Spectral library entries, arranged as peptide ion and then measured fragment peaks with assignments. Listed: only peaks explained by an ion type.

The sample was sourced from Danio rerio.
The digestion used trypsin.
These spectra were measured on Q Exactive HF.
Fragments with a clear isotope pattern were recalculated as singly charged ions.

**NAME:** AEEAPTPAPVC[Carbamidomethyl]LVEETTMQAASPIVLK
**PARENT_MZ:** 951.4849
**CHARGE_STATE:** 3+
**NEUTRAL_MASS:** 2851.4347
Mass | Abundance | assignment
199.1087 | 26 | PT internal
201.0878 | 73 | b2
201.1237 | 21 | VE-CO internal
211.1434 | 22 | PI internal
213.1600 | 18 | LV internal
229.1188 | 18 | VE internal
259.0915 | 24 | EE internal
260.1969 | 35 | y2
330.1304 | 57 | b3
359.2644 | 28 | y3
401.1667 | 63 | b4
569.3103 | 23 | PVC[Carbamidomethyl]LV internal
569.4021 | 91 | y5
599.2706 | 42 | b6
656.4352 | 86 | y6
727.4757 | 95 | y7
767.3571 | 60 | b8
798.5143 | 100 | y8
909.5372 | 39 | y9-NH3
926.5742 | 67 | y9
963.4655 | 18 | b10
964.4684 | 19 | b10 isotope
1057.6163 | 52 | y10
1118.5834 | 16 | y21-H2O^2+
1123.5227 | 21 | b11
1158.6525 | 37 | y11
1236.5876 | 23 | b12
1335.6449 | 29 | b13
$$$$
Reliability: 99%

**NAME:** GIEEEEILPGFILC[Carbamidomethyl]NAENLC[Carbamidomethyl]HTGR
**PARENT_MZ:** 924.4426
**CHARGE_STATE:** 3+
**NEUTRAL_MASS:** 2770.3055
Mass | Abundance | assignment
215.1402 | 1 | IE-CO internal
231.0978 | 1 | EE-CO internal
232.1417 | 3 | y2
241.0822 | 5 | EE-H2O internal
243.1342 | 2 | IE internal
259.0929 | 10 | EE internal
300.1569 | 3 | b3
333.1891 | 3 | y3
370.1251 | 3 | EEE-H2O internal
372.1774 | 4 | y6^2+
388.1346 | 5 | EEE internal
411.1892 | 2 | b4-H2O
429.1994 | 4 | b4
470.2483 | 4 | y4
517.1775 | 2 | EEEE internal
540.2306 | 2 | b5-H2O
558.2433 | 3 | b5
630.2730 | 8 | y5
659.2892 | 1 | a6
669.2717 | 2 | b6-H2O
687.2858 | 5 | b6
722.8313 | 1 | y12^2+
743.3553 | 2 | y6
779.3652 | 3 | y13^2+
800.3713 | 9 | b7
857.4061 | 6 | y7
913.4498 | 3 | b8
920.9457 | 2 | y16-H2O^2+
1043.0210 | 2 | y18^2+
1171.5309 | 4 | y10
1331.5557 | 16 | y11
1444.6479 | 17 | y12
1557.7029 | 2 | y13
1761.8158 | 2 | y15
1841.8552 | 8 | y16-NH3
1858.8707 | 100 | y16
1953.9354 | 4 | y17-H2O
1971.9500 | 39 | y17
2214.0752 | 4 | y19
2343.0938 | 5 | y20
2472.1416 | 2 | y21
$$$$
Reliability: 99%